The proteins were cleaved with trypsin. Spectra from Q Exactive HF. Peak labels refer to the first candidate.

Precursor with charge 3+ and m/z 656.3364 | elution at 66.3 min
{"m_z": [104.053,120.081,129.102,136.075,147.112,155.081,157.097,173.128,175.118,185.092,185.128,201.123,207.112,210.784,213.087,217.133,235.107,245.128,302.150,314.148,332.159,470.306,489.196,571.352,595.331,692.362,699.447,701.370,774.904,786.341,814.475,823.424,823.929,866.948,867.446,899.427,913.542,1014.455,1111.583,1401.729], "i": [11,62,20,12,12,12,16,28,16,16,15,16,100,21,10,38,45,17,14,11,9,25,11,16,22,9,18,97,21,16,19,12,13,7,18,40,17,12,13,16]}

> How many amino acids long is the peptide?
17 residues in total.

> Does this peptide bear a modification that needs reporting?
No, there is none to report.

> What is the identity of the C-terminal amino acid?
Arginine, written R.

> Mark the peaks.
120.081,immonium F
157.097,SP-28 internal
175.118,y1
185.092,SP internal
207.112,a2
213.087,PD internal
217.133,PF-28 internal
235.107,b2
245.128,PF internal
314.148,FSP-18 internal
332.159,FSP internal
470.306,y4
489.196,PDFE internal
571.352,y5
595.331,y10(2+)
692.362,y12-18(2+)
699.447,y6
701.370,y12(2+)
774.904,y13(2+)
814.475,y7
823.424,y14(2+)
823.929,y14(2+)+i
866.948,y15(2+)
913.542,y8
1401.729,y12

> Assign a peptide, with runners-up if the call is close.
SFSPFPDFEVDKTPVVR
Match confidence: 99%

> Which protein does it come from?
E3 ubiquitin-protein ligase RNF213-like (LOC116298210, A0A6P8I3M5, Actinia tenebrosa), residues 2600 to 2616.